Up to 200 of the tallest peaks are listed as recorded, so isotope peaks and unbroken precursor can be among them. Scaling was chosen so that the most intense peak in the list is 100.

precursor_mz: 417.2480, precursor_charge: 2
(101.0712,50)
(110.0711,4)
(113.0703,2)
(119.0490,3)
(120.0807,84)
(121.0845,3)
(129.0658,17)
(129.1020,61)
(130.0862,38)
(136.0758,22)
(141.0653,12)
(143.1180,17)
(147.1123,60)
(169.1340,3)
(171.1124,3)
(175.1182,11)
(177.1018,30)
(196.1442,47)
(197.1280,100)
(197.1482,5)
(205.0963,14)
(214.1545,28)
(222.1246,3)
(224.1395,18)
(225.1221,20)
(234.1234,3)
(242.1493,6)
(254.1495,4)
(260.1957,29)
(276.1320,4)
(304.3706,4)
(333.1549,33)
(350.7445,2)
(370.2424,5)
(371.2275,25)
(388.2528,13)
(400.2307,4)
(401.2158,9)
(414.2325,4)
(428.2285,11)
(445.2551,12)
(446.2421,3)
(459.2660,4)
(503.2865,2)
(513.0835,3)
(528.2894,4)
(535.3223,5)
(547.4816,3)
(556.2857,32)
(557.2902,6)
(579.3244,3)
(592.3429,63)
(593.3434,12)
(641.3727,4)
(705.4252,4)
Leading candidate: QLGFQIK
Certainty: very strong
Mods: none
Share of listed intensity explained: 70%
Bond coverage: 6 of 6
Order not fixed by the main ion series: none
Peak assignments:
- 101.0712: a1
- 120.0807: immonium F
- 121.0845: immonium F M+1
- 129.1020: y1-H2O
- 130.0862: y1-NH3
- 143.1180: int LG-CO
- 147.1123: y1
- 171.1124: int LG
- 177.1018: int GF-CO
- 205.0963: int GF
- 214.1545: a2
- 224.1395: b2-H2O
- 225.1221: b2-NH3
- 242.1493: b2
- 260.1957: y2
- 276.1320: int FQ
- 333.1549: int GFQ
- 370.2424: y3-H2O
- 371.2275: y3-NH3
- 388.2528: y3
- 428.2285: b4-H2O
- 446.2421: b4
- 535.3223: y4
- 556.2857: b5-H2O
- 557.2902: b5-H2O M+1
- 592.3429: y5
- 593.3434: y5 M+1
- 705.4252: y6

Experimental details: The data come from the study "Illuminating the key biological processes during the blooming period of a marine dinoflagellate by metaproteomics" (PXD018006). Organism of origin: Prorocentrum donghaiense. Proteolysis was carried out with trypsin. Instrument = Q Exactive HF; fragmentation = HCD.